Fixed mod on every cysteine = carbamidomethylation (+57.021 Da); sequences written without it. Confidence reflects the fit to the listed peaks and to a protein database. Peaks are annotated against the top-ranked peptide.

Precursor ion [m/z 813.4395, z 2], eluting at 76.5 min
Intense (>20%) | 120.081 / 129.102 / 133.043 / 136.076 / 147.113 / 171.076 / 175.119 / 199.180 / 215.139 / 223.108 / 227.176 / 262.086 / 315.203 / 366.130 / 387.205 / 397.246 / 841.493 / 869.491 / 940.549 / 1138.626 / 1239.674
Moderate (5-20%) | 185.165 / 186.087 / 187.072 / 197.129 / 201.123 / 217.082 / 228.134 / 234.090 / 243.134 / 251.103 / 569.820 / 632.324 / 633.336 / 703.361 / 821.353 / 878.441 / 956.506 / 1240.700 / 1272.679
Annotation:
y1-H2O: 129.10
immonium C(cam): 133.04
y1: 147.11
a2: 199.18
y2-NH3: 201.12
b2: 227.18
y3: 315.20
b3: 387.21
y11++: 569.82
y8: 869.49
y11: 1138.63
y12: 1239.67
Call: LLCTPTAPIASWPAK
Estimated confidence: 90%
Competing matches: n/a
Mods: only the fixed ones; Explained intensity: 41%; Bond coverage: 6 of 14; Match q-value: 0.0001; Order not shown by the fragments: P5-A7, P8-W12, P13-A14

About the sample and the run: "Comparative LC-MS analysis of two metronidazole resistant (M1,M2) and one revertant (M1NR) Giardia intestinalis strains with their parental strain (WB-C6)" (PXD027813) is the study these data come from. The specimen is from Giardia lamblia ATCC 50803. The sample: material: trophozoite cells; medium: TYI-S-33; strain: WB-C6; genotype: parental, metronidazole sensitive. The proteins were cleaved with trypsin. Instrument and fragmentation method: Q Exactive Plus, HCD.